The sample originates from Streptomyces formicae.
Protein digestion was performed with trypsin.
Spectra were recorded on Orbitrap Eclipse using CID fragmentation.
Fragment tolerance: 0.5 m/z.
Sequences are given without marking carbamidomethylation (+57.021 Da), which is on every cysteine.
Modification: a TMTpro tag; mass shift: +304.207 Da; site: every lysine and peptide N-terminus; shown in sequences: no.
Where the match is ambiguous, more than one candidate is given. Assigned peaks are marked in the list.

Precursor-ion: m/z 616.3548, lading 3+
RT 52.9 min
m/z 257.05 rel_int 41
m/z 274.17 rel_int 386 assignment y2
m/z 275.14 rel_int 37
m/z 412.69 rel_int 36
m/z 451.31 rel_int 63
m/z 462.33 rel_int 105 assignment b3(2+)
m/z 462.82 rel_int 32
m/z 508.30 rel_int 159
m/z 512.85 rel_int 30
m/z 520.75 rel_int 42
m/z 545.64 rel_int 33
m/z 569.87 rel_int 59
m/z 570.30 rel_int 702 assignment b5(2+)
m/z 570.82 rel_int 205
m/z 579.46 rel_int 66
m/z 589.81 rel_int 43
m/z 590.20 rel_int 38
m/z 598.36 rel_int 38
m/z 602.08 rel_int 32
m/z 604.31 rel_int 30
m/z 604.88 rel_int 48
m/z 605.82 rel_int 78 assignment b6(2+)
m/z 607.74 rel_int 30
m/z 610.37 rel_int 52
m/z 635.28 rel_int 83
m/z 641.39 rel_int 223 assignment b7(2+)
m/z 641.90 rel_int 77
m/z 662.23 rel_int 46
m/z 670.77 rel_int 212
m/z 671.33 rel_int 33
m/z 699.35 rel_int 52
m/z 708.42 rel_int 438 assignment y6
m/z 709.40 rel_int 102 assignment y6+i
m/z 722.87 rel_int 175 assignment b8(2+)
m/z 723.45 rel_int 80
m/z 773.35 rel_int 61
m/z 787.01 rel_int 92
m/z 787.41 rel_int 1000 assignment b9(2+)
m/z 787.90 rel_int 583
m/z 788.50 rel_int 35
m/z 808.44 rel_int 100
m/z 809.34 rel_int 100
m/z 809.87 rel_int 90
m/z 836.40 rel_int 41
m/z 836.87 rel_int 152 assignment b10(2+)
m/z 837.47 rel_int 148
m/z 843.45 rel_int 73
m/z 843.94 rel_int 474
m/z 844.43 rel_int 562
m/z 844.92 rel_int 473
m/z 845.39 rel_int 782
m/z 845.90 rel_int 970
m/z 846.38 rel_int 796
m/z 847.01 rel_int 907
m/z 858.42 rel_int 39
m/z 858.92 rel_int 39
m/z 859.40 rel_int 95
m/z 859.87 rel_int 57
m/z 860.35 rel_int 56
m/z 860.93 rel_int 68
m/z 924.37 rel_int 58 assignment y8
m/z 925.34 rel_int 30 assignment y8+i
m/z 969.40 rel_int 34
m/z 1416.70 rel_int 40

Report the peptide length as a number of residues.
Its length is 11 residues.

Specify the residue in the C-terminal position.
R = arginine.

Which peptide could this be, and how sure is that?
SKVTDAAYEVR [0.99]